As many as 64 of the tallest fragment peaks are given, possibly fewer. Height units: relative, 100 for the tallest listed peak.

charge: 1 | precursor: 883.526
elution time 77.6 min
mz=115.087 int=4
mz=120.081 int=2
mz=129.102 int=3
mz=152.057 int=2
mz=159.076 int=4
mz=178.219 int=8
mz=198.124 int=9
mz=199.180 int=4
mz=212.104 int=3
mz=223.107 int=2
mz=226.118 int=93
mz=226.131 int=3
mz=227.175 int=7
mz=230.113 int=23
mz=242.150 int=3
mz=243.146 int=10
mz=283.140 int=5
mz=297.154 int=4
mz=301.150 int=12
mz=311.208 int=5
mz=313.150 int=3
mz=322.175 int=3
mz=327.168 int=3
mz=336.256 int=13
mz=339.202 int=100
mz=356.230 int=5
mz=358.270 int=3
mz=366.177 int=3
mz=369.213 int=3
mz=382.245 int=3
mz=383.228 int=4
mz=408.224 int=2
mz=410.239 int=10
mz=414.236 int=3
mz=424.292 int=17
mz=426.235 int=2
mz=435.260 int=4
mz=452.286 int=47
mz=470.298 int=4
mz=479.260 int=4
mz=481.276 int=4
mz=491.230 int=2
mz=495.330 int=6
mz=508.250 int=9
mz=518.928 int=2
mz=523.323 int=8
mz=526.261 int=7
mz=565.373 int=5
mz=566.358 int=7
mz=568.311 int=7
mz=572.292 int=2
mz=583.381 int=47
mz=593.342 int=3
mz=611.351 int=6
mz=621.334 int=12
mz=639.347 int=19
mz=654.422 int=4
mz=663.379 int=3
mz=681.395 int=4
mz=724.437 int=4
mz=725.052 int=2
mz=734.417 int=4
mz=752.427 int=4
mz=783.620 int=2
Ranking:
1. SAAAPQLLI - very strong
Mods: none | Formula: C40H70N10O12 | Intensity explained: 55% | Source protein: Bone marrow stromal antigen 2 (BST2, Q10589) | Taxon: Homo sapiens | Residues the ladder does not order: S1-A2, P5-Q6
Peak identities: 339.202: internal PQL, 452.286: internal PQLL, 583.381: y(5), 230.113: b(3), 639.347: b(7), 301.150: b(4), 621.334: b(7)-H2O, 410.239: internal APQL, 508.250: b(6)-H2O, 227.175: y(2)-H2O, 526.261: b(6), 566.358: y(5)-NH3, 611.351: a(7), 283.140: b(4)-H2O, 159.076: b(2), 752.427: b(8), 654.422: y(6), 297.154: internal APQ, 724.437: a(8), 734.417: b(8)-H2O, 358.270: y(3)

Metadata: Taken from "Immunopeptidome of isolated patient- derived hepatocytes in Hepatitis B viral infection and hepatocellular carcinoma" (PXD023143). Organism of origin: Homo sapiens. Experimental condition: extract: HLA-I bound peptides (immunoprecipitation). The analysis was done without digesting the sample with a protease. The spectra come from Orbitrap Fusion Lumos, and fragmentation was by HCD.